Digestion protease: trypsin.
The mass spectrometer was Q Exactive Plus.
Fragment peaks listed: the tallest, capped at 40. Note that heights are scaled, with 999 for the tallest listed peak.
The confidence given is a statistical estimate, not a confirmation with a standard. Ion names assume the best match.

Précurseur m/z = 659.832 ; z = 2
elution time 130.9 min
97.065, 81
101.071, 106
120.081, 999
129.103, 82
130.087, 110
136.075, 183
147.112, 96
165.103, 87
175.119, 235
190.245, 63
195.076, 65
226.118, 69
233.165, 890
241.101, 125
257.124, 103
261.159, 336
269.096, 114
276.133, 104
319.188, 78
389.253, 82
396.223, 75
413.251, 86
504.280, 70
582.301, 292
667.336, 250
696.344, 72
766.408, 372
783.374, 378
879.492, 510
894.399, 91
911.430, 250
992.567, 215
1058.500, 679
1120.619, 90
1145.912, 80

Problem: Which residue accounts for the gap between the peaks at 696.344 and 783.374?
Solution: Gap 87.030: serine (S), residue mass 87.032.

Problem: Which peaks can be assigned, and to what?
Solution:
ion	m/z
imm(Q)	101.07
imm(F)	120.08
imm(Y)	136.08
y1	175.12
a2	233.17
b2	261.16
int. FQ	276.13
y4	582.30
y5	696.34
y6	783.37
y7-NH3	894.40
y7	911.43
y8	1058.50

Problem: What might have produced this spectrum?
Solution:
  FIFQSNPYFR (99%)

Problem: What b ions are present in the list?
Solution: b2.

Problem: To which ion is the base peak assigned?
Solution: The identity of the m/z 120.081 peak is imm(F): the immonium ion of phenylalanine.

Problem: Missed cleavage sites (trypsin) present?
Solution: No missed sites.

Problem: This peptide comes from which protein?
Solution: Testis-specific Y-encoded-like protein 4 (Tspyl4, Q8VD63), residues 290 to 299.